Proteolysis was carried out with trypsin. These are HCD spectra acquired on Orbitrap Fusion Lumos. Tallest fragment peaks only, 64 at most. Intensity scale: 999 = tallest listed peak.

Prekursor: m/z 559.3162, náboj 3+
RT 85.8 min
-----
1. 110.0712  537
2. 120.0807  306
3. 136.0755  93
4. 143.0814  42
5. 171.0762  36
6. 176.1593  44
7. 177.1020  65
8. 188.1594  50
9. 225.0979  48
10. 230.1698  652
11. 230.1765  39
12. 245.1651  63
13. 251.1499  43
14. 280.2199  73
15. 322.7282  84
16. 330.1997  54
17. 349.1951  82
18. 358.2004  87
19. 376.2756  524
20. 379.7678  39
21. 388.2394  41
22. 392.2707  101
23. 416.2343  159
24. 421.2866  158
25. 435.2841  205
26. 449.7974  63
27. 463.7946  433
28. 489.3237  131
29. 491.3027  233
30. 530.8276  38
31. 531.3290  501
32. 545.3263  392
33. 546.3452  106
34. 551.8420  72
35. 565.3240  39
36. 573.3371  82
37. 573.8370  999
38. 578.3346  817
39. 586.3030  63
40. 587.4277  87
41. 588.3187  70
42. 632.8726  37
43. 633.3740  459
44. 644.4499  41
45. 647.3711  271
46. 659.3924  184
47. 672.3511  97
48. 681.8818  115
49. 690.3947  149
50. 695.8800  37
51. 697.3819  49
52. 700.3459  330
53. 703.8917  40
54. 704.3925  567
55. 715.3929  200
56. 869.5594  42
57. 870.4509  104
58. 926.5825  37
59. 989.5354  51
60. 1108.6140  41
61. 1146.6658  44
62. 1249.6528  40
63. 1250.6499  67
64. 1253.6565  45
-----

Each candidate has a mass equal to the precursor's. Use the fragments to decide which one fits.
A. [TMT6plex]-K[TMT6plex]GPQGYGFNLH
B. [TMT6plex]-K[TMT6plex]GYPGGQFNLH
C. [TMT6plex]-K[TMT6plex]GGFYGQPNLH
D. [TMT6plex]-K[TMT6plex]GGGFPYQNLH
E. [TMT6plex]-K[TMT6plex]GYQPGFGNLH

Select A ([TMT6plex]-K[TMT6plex]GPQGYGFNLH). Matched b and y ions stand at 12 for A, 7 for B, 5 for C, 5 for D and 6 for E.

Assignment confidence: 0.99
Labelled peaks: 110.0712 = imm. H, 120.0807 = imm. F, 136.0755 = imm. Y, 230.1698 = tag ion, 251.1499 = y2-H2O, 322.7282 = b2 2+, 435.2841 = b4 2+, 463.7946 = b5 2+, 545.3263 = b6 2+, 565.3240 = b7-NH3 2+, 573.8370 = b7 2+, 587.4277 = b1, 644.4499 = b2, 647.3711 = b8 2+, 695.8800 = b9-NH3 2+, 704.3925 = b9 2+, 869.5594 = b4, 926.5825 = b5, 1146.6658 = b7